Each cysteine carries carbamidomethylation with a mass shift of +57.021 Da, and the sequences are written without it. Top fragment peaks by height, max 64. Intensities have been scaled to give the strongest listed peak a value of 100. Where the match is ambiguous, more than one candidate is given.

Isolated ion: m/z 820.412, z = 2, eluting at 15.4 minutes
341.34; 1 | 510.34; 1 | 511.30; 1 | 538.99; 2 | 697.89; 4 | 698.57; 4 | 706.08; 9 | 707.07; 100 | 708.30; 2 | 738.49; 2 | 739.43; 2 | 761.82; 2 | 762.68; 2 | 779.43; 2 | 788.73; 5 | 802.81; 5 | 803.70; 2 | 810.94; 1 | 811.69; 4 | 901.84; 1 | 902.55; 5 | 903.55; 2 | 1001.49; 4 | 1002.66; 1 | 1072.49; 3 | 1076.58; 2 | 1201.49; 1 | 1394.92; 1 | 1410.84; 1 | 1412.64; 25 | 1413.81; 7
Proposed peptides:
* VQPNEAVYTKMMTK (confidence 99%)
Modified residues: none; Monoisotopic mass: 1638.8109 Da; Intensity explained: 78%; Bond coverage: 6 of 13; Protein's organism: Homo sapiens; Observed mass: 1638.809 Da; Order not fixed by the main ion series: V1-Q2, P3-E5, T9-K10, M11-K14
Assignments: 510.34 = y4, 697.89 = y12-H2O²⁺, 707.07 = y12²⁺, 738.49 = b7, 739.43 = y6, 811.69 = p-H2O²⁺, 902.55 = y7, 903.55 = y7 iso1, 1001.49 = y8, 1072.49 = y9, 1412.64 = y12, 1413.81 = y12 iso1

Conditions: The sample was sourced from Homo sapiens. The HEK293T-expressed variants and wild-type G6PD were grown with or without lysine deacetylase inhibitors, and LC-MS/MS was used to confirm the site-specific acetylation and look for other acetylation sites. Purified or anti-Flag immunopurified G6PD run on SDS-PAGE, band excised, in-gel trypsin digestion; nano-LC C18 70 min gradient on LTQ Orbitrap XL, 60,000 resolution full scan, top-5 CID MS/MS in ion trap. Conditions of this sample: strain: HEK293T; material: Flag-immunopurified G6PD from cells; genotype: G6PD site-specific acetyl-lysine K408; extract: in-gel trypsin digest of G6PD band. Protease used: trypsin. For these spectra the fragmentation method was CID. Fragment masses are of low resolution, good to about 0.5 m/z.